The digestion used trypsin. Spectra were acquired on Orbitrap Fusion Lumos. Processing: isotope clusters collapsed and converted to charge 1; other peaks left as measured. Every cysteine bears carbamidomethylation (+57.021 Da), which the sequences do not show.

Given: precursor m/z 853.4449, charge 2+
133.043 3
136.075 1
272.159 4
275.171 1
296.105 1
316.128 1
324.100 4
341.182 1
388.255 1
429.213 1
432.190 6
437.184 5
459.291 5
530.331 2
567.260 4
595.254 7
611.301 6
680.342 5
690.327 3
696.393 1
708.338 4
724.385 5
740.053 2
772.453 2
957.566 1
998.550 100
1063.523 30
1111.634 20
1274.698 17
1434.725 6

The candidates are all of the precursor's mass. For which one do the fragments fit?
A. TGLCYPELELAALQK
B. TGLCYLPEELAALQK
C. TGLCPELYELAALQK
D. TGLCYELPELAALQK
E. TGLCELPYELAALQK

Answer: B, TGLCYLPEELAALQK.

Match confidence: near certain
Explained peaks: y2 (275.171); y3 (388.255); y4 (459.291); y5 (530.331); y7 (772.453); y9 (998.550); y10 (1111.634); y11 (1274.698); y12 (1434.725); b3 (272.159); b4 (432.190); b5 (595.254); b6 (708.338); b6-H2O (690.327); a5 (567.260); a6 (680.342); int(CY-CO) (296.105); int(CY) (324.100); int(LCY) (437.184); int(PEELAA) (611.301); imm. C(cam) (133.043); imm. Y (136.075)